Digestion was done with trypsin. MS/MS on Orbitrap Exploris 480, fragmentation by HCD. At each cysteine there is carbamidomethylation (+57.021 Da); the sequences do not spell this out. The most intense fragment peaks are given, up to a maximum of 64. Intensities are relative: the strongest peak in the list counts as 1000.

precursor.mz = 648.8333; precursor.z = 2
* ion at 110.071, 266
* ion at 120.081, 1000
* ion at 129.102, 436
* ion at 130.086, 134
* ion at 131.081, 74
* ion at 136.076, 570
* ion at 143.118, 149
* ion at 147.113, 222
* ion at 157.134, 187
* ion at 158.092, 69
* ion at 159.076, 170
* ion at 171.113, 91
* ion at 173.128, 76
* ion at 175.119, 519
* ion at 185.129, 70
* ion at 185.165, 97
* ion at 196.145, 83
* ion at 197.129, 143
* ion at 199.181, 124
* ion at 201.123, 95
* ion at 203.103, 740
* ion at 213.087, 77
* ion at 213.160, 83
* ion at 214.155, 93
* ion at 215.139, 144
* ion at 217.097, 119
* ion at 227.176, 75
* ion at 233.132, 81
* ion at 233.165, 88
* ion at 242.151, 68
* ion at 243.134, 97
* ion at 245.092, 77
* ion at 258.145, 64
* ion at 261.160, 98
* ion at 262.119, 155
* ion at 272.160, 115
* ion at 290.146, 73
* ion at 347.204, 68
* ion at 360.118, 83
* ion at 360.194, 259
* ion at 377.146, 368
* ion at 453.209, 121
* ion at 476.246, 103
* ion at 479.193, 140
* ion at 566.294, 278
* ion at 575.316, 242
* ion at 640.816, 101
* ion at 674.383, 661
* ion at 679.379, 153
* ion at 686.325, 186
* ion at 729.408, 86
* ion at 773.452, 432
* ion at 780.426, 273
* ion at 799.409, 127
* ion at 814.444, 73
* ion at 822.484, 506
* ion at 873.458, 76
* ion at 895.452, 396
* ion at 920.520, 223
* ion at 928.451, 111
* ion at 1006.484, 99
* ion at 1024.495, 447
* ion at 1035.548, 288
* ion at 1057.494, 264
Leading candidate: FNDFVVVETAR
Estimated confidence: high, 99%
Other possibilities: none in contention
Modified residues: none | Calculated monoisotopic mass: 1295.6510 Da | Error: +0.8 ppm | Measured neutral mass: 1295.652 Da
Ion assignments:
* ion at 110.071, 266 <?>
* ion at 120.081, 1000 <imm(F)>
* ion at 129.102, 436 <?>
* ion at 130.086, 134 <?>
* ion at 131.081, 74 <?>
* ion at 136.076, 570 <?>
* ion at 143.118, 149 <?>
* ion at 147.113, 222 <?>
* ion at 157.134, 187 <?>
* ion at 158.092, 69 <y1-NH3>
* ion at 159.076, 170 <?>
* ion at 171.113, 91 <?>
* ion at 173.128, 76 <?>
* ion at 175.119, 519 <y1>
* ion at 185.129, 70 <?>
* ion at 185.165, 97 <?>
* ion at 196.145, 83 <?>
* ion at 197.129, 143 <?>
* ion at 199.181, 124 <?>
* ion at 201.123, 95 <?>
* ion at 203.103, 740 <?>
* ion at 213.087, 77 <?>
* ion at 213.160, 83 <?>
* ion at 214.155, 93 <?>
* ion at 215.139, 144 <?>
* ion at 217.097, 119 <?>
* ion at 227.176, 75 <?>
* ion at 233.132, 81 <?>
* ion at 233.165, 88 <?>
* ion at 242.151, 68 <?>
* ion at 243.134, 97 <?>
* ion at 245.092, 77 <b2-NH3>
* ion at 258.145, 64 <?>
* ion at 261.160, 98 <?>
* ion at 262.119, 155 <b2>
* ion at 272.160, 115 <?>
* ion at 290.146, 73 <?>
* ion at 347.204, 68 <y3>
* ion at 360.118, 83 <b3-NH3>
* ion at 360.194, 259 <?>
* ion at 377.146, 368 <b3>
* ion at 453.209, 121 <?>
* ion at 476.246, 103 <y4>
* ion at 479.193, 140 <?>
* ion at 566.294, 278 <y10-H2O 2+>
* ion at 575.316, 242 <y5>
* ion at 640.816, 101 <?>
* ion at 674.383, 661 <y6>
* ion at 679.379, 153 <?>
* ion at 686.325, 186 <?>
* ion at 729.408, 86 <?>
* ion at 773.452, 432 <y7>
* ion at 780.426, 273 <?>
* ion at 799.409, 127 <?>
* ion at 814.444, 73 <?>
* ion at 822.484, 506 <?>
* ion at 873.458, 76 <?>
* ion at 895.452, 396 <?>
* ion at 920.520, 223 <y8>
* ion at 928.451, 111 <?>
* ion at 1006.484, 99 <?>
* ion at 1024.495, 447 <?>
* ion at 1035.548, 288 <y9>
* ion at 1057.494, 264 <?>